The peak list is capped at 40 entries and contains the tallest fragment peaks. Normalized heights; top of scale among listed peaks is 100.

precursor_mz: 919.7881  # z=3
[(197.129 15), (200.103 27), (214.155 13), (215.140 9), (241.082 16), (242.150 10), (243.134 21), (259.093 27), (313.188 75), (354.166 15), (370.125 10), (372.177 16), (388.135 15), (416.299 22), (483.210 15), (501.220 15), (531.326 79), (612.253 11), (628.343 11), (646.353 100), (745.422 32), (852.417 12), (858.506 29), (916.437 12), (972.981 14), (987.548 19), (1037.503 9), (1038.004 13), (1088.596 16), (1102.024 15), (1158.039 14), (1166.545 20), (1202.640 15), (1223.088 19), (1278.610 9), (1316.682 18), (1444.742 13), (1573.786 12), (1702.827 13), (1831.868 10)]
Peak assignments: 416.299 y3, 531.326 y4, 646.353 y5, 745.422 y6, 858.506 y7, 987.548 y8, 1088.596 y9, 1202.640 y10, 1316.682 y11, 1444.742 y12, 1573.786 y13, 1702.827 y14, 1831.868 y15, 916.437 y15 2+, 972.981 y16 2+, 1037.503 y17 2+, 1102.024 y18 2+, 1166.545 y19 2+, 1223.088 y20 2+, 313.188 b3, 628.343 y5-H2O, 1158.039 y19-NH3 2+, 1278.610 y21-NH3 2+, 200.103 internal-AQ, 214.155 internal-QL-CO, 215.140 internal-LE-CO, 241.082 internal-EE-H2O, 242.150 internal-QL, 243.134 internal-LE, 259.093 internal-EE, 354.166 internal-LEE-H2O, 370.125 internal-EEE-H2O, 372.177 internal-LEE, 388.135 internal-EEE, 501.220 internal-LEEE, 1038.004 y17 2+ 13C
Sequences that fit:
1) IAQLEEELEEEQNNTELVN[Deamidated]DRLK, firm
Modified residues: deamidation on N19 | Molecular formula: C115H189N31O47 | Precursor error: +2.6 ppm | Intensity explained: 94% | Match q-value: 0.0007 | Protein: Myosin-9 isoform X1 (myh9b, A0AC58J082) | Position in protein: 1734-1756 | Order not shown by the fragments: I1-Q3, R21-K23

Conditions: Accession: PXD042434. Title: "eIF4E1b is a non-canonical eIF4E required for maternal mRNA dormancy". The sample analysed here came from Danio rerio. Digestion protease: trypsin. Fragmentation used: HCD.